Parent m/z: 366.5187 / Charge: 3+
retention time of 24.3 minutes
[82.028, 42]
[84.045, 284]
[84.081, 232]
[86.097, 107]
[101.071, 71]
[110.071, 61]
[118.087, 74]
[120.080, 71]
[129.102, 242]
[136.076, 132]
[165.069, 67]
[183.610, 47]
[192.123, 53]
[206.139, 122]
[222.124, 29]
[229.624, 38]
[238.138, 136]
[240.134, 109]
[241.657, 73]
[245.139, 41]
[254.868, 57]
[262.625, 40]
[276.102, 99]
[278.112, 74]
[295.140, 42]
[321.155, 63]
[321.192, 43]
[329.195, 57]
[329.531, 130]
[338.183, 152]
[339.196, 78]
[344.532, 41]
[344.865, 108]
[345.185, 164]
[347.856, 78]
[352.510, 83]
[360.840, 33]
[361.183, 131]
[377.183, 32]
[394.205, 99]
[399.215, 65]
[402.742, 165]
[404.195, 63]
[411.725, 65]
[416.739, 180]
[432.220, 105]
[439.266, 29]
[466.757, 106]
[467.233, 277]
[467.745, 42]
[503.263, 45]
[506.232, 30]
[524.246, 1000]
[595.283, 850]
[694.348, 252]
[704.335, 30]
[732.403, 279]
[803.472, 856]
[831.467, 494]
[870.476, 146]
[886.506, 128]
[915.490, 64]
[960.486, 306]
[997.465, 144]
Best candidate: M(ox)QKVAGERY
Reliability: 0.99
Modified residues: oxidation on M1 | Molecular formula: C46H76N14O15S | Precursor mass error: +0.7 ppm | Backbone bonds with an ion: 6 of 8 | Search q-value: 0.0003 | Residues the ladder does not order: M1-Q2, R8-Y9
Fragment ions: 84.045 E-H2O immonium, 84.081 K-NH3 immonium, 101.071 Q immonium, 136.076 Y immonium, 262.625 y4^2, 276.102 b2, 321.155 y2-NH3, 338.183 y2, 345.185 precursor-CH4SO^3, 360.840 precursor-NH3^3, 404.195 b3, 411.725 y7^2, 439.266 b4-CH4SO, 466.757 y8-H2O^2, 467.233 y3, 503.263 b4, 506.232 y4-H2O, 524.246 y4, 595.283 y5, 694.348 y6

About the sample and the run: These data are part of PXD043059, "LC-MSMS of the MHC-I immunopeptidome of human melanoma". The sample under study is from Homo sapiens. Recorded for this sample: extract: MHC class I immunoprecipitated peptides. The spectra come from peptides that were not subjected to protease digestion. Run on orbitrap.